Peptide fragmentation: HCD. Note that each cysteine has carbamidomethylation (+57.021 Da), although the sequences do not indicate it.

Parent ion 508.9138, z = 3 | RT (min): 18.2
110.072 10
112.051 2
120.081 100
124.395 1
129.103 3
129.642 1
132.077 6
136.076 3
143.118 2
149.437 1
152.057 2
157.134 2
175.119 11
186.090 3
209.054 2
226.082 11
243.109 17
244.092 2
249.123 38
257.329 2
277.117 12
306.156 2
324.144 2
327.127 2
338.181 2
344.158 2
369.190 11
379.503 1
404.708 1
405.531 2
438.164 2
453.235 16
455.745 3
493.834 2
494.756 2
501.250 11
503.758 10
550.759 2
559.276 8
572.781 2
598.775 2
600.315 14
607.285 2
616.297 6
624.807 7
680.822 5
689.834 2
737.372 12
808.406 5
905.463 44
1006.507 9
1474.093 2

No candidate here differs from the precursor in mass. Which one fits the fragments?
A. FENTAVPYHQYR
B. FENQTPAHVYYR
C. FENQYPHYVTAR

It's B: FENQTPAHVYYR.

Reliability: high
Peak annotations:
ion	m/z
F immonium	120.08
y7	905.46
a2	249.12
internal NQ	243.11
y7(2+)	453.24
y4	600.32
y5	737.37
b2	277.12
y3	501.25
y1	175.12
y5(2+)	369.19
internal EN-H2O	226.08
H immonium	110.07
y8(2+)	503.76
y8	1006.51
y9-NH3(2+)	559.28
y10(2+)	624.81
y10-NH3(2+)	616.30
y6	808.41
y11-NH3(2+)	680.82
Y immonium	136.08
internal EN	244.09
internal NQT	344.16
y8-H2O(2+)	494.76
y2	338.18
internal PAH	306.16
y6(2+)	404.71